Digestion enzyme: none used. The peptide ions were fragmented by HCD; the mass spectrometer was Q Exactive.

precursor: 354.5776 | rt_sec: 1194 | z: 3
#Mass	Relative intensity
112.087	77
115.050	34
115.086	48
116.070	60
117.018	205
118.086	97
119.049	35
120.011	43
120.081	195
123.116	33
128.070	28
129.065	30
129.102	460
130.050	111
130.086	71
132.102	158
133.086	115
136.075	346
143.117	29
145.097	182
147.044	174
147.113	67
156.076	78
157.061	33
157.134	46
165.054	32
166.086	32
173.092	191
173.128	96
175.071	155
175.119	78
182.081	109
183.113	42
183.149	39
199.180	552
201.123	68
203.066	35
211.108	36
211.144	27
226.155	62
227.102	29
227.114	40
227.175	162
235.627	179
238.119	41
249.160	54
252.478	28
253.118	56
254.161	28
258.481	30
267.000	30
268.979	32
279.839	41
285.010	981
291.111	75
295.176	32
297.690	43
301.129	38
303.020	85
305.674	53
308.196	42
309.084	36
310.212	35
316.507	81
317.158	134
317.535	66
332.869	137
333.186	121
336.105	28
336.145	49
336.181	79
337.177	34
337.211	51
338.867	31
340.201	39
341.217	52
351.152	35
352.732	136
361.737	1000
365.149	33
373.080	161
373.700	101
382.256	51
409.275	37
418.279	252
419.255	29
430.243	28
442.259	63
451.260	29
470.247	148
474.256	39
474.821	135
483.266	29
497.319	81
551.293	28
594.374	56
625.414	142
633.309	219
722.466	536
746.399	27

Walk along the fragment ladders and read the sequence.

The precursor ion at m/z 354.5776 carries charge 3+, so its neutral mass is 1060.711 Da.

y-ion series, C-terminus onward, starting at 19.018 (water plus a proton):
y1 147.113: +128.095 = K
y3 341.217: +194.104 = a gap consistent with P + P
y4 497.319: +156.102 = R
y5 625.414: +128.095 = K
y6 722.466: +97.052 = P
Spacing between the final y ion and MH+: 339.25 = a stretch that the mass alone does not identify

What the steps support is (339.25 Da)PKR(194.104 Da)K; they leave the rest open.

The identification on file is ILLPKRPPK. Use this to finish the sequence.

ILL accounts for the 339.25 gap (calc. 339.252).
PP accounts for the 194.104 gap (calc. 194.106).
Its calculated mass is 1060.712 Da, and the precursor gives 1060.711.

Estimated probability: 99%
Annotation:
m/z 112.087: imm R-17
m/z 129.102: y1-18
m/z 130.086: y1-17
m/z 147.113: y1
m/z 199.180: a2
m/z 226.155: y2-18
m/z 227.175: b2
m/z 249.160: y4^2+
m/z 341.217: y3
m/z 361.737: y6^2+
m/z 382.256: PKR internal
m/z 418.279: y7^2+
m/z 474.821: y8^2+
m/z 497.319: y4
m/z 625.414: y5
m/z 722.466: y6